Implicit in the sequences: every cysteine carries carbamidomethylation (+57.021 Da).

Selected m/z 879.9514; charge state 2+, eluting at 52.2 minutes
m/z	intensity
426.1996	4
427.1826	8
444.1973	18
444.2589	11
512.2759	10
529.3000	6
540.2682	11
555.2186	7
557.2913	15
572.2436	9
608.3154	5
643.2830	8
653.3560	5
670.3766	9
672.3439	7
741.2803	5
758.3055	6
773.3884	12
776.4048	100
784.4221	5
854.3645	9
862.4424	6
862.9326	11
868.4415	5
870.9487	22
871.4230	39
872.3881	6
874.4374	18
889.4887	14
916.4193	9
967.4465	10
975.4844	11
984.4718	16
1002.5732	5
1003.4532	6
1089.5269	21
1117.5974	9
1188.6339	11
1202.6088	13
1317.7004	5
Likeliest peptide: QLSDILNTTTNNPTAR (90%)
PTMs: none
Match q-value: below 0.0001
Measured neutral mass: 1757.888 Da
Order taken from the database: Q1-I5, P13-R16
Fragment annotation: 444.2589 (y4); 672.3439 (y6 +NN); 773.3884 (y7 +T); 874.4374 (y8 +T); 975.4844 (y9 +T); 1089.5269 (y10 +N); 1202.6088 (y11 +L); 557.2913 (b5); 670.3766 (b6 +L); 784.4221 (b7 +N); 426.1996 (b4-H2O); 427.1826 (b4-NH3); 540.2682 (b5-NH3); 653.3560 (b6-NH3); 868.4415 (b8-NH3); 529.3000 (a5); 870.9487 (precursor-H2O²⁺)

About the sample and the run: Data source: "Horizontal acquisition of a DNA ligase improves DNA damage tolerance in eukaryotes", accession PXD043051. The biological source of the sample is Adineta vaga. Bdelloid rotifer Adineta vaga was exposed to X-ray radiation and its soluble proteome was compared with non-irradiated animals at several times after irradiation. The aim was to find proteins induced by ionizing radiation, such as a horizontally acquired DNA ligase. Recorded for this sample: material: whole animal soluble protein extract. The sample was digested using trypsin. Mass spectrometer: timsTOF Pro.